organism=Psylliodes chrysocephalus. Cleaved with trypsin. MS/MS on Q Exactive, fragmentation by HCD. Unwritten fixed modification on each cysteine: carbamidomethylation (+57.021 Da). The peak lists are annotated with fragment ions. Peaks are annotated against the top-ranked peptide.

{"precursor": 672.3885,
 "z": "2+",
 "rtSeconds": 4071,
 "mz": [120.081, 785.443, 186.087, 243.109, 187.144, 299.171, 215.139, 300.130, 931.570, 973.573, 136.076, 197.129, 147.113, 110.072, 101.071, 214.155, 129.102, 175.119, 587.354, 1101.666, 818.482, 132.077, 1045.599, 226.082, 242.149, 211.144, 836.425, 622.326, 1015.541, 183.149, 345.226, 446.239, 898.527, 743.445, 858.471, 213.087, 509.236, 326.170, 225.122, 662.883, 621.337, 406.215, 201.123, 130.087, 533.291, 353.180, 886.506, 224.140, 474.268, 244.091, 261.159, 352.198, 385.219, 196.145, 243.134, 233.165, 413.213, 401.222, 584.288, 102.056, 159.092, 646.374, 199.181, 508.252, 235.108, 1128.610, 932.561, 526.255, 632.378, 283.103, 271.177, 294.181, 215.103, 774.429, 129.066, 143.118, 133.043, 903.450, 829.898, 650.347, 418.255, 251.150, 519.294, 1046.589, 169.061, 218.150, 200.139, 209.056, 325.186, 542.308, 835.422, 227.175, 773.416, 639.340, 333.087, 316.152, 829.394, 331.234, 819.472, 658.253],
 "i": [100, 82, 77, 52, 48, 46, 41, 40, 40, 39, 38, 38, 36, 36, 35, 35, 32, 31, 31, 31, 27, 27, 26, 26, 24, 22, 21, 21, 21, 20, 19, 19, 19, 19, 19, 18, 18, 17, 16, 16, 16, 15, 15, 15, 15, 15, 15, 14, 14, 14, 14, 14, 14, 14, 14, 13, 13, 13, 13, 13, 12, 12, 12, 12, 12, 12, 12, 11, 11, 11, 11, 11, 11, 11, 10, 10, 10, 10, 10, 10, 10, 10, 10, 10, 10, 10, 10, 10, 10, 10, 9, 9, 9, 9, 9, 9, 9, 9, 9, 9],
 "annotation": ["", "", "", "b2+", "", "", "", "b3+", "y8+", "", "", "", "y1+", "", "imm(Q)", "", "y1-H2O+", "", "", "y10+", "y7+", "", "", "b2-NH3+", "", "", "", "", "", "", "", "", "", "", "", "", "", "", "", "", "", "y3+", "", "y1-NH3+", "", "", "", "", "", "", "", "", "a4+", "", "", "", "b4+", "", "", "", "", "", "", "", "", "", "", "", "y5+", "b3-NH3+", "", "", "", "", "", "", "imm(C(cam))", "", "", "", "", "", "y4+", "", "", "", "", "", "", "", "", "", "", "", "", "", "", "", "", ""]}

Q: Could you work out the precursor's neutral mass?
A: Applying (m/z − 1.00728) × 2 yields 1342.762 Da.

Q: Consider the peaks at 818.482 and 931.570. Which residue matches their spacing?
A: Delta = 113.088; match: leucine or isoleucine (L/I) (residue mass 113.084).

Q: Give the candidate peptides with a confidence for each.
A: NQGIISVLLCVK, 99%

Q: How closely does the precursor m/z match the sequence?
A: Referenced to the computed m/z of 672.3894, the error is -1.3 ppm.

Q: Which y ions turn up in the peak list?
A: y1, y3, y4, y5, y7, y8 and y10.

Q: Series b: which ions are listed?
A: b2, b3 and b4.

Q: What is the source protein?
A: O-acyltransferase WSD1 C-terminal domain-containing protein (PSYICH_LOCUS1727, A0A9P0CKG6), residues 63 to 74.